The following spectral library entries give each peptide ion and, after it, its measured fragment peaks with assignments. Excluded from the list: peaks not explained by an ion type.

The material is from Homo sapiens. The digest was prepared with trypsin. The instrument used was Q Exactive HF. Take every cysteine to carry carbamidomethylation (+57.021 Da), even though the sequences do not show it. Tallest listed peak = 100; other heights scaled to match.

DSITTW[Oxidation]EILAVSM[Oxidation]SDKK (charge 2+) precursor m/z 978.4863
[147.113, 25] (y_1),[203.065, 10] (b_2),[215.140, 8] (internal IT),[275.207, 14] (y_2),[298.139, 58] (b_3-H2O),
[316.150, 24] (b_3),[332.123, 9] (internal W[Oxidation]E),[399.187, 26] (b_4-H2O),[417.198, 26] (b_4),[433.172, 9] (internal TW[Oxidation]E),
[477.267, 9] (y_4),[500.236, 33] (b_5-H2O),[647.340, 45] (y_6-CH4SO),[702.310, 15] (b_6-H2O),[711.335, 100] (y_6),
[719.862, 8] (y_12++),[810.397, 54] (y_7),[817.435, 34] (y_8-CH4SO),[820.907, 24] (y_14++),[831.349, 14] (b_7-H2O),
[849.361, 13] (b_7),[881.442, 93] (y_8),[930.518, 38] (y_9-CH4SO),[944.434, 10] (b_8-H2O),[946.479, 13] (precursor-CH4SO++),
[962.445, 14] (b_8),[969.486, 10] (precursor-H2O++),[994.525, 91] (y_9),[1043.610, 14] (y_10-CH4SO),[1107.623, 62] (y_10),
[1218.622, 10] (y_11-H2O),[1236.654, 66] (y_11),[1438.715, 44] (y_12),[1539.766, 37] (y_13)
Reliability: 0.90

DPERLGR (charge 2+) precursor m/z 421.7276
[70.066, 3] (immonium P),[175.119, 2] (y_1),[185.092, 1] (a_2),[251.166, 4] (y_4++),[315.686, 1] (y_5++),
[345.224, 2] (y_3),[355.209, 1] (y_6-H2O++),[355.701, 6] (y_6-NH3++),[364.213, 100] (y_6++),[412.723, 2] (precursor-H2O++),
[413.215, 4] (precursor-NH3++)
Reliability: 0.99

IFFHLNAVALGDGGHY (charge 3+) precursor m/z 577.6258
[120.081, 40] (immonium F),[136.075, 30] (immonium Y),[233.164, 10] (a_2),[252.107, 6] (internal GGH),[261.158, 5] (b_2),
[284.197, 14] (internal VAL),[299.171, 11] (internal LNA),[301.130, 4] (y_2-H2O),[319.139, 30] (y_2),[367.135, 5] (internal DGGH),
[376.159, 6] (y_3),[408.231, 5] (b_3),[433.182, 29] (y_4),[436.228, 4] (internal HLNA),[545.286, 14] (b_4),
[548.208, 19] (y_5),[587.218, 6] (y_6-H2O),[605.230, 100] (y_6),[658.371, 14] (b_5),[718.313, 39] (y_7),
[772.414, 18] (b_6),[789.355, 42] (y_8),[843.450, 77] (b_7),[942.520, 20] (b_8),[1013.559, 31] (b_9)
Reliability: 0.99

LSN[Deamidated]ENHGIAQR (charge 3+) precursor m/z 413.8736
[86.097, 100] (immonium L/I),[110.072, 14] (immonium H),[158.092, 2] (y_1-NH3),[173.128, 19] (a_2),[175.119, 15] (y_1),
[183.112, 2] (b_2-H2O),[201.123, 10] (b_2),[203.066, 8] (internal SN[Deamidated]),[245.077, 2] (internal N[Deamidated]E),[252.108, 2] (internal NH),
[303.176, 2] (y_2),[332.110, 2] (internal SN[Deamidated]E),[341.193, 13] (y_6++),[374.214, 19] (y_3),[398.214, 7] (y_7++),
[453.730, 4] (y_8-H2O++),[454.224, 5] (y_8-NH3++),[462.734, 5] (y_8++),[487.299, 7] (y_4),[496.176, 2] (internal N[Deamidated]ENH),
[511.741, 2] (y_9-NH3++),[520.248, 14] (y_9++),[544.319, 60] (y_5),[554.762, 5] (y_10-H2O++),[555.249, 11] (y_10-NH3++),
[563.765, 35] (y_10++),[681.380, 17] (y_6),[753.313, 2] (b_7),[795.422, 8] (y_7),[924.457, 2] (y_8)
Reliability: 0.99